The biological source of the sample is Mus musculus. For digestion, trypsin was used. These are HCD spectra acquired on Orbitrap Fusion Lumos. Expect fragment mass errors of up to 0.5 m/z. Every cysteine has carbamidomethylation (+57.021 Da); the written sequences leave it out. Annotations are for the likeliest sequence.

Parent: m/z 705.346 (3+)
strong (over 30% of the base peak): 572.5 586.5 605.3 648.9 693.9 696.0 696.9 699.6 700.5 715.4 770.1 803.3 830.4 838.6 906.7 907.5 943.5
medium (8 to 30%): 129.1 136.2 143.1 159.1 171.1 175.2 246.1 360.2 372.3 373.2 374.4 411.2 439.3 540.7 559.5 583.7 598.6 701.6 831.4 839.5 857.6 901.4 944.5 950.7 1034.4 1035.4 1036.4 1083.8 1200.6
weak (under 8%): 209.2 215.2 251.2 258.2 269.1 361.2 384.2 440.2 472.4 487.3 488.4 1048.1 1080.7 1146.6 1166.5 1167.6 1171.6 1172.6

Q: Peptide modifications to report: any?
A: Negative.

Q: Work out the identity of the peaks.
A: 175.2 y1, 488.4 y4, 715.4 y6, 830.4 y7, 943.5 y8, 472.4 y8++, 1080.7 y9, 540.7 y9++, 598.6 y10++, 770.1 y13++, 838.6 y14++, 559.5 y14+++, 605.3 y15+++, 648.9 y16+++, 171.1 b2, 439.3 b4, 1034.4 b9, 1171.6 b10, 586.5 b10++, 906.7 b16++, 901.4 b8-H2O, 143.1 a2, 411.2 a4, 699.6 prec-H2O+++, 440.2 b4 isotope, 831.4 y7 isotope, 944.5 y8 isotope, 1035.4 b9 isotope, 1172.6 b10 isotope

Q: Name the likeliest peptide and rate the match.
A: GLMHHLTEDHLDLNNAQR [99%]

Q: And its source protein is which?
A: Myocyte-specific enhancer factor 2D (Mef2d, Q63943), residues 280 to 297.

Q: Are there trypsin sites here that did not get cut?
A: The peptide contains none.